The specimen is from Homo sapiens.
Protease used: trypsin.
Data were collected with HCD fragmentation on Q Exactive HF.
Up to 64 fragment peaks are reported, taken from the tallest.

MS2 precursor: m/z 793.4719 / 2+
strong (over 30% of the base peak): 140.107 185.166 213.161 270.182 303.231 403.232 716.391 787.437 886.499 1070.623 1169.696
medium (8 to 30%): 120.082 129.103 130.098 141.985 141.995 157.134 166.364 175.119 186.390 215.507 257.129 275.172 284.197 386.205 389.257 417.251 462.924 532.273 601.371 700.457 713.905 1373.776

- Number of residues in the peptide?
  Number of residues: 14.

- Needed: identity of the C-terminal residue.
  Lysine [K].

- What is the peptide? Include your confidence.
  VLGFVK(prop)VAK(prop)EQGAK (0.90)

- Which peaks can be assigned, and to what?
  787.44 = y7+, 886.50 = y8+, 1070.62 = y9+, 185.17 = a2+, 716.39 = y6+, 1169.70 = y10+, 270.18 = b3+, 403.23 = y4+, 213.16 = b2+, 389.26 = a4+, 1373.78 = y12+, 532.27 = y5+, 417.25 = b4+, 129.10 = y1-H2O+, 284.20 = VK(prop) internal, 386.21 = y4-NH3+, 120.08 = immonium F, 275.17 = y3+

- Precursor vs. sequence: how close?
  The calculated m/z is 793.4692, so the error is +3.4 ppm.

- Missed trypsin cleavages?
  None were missed.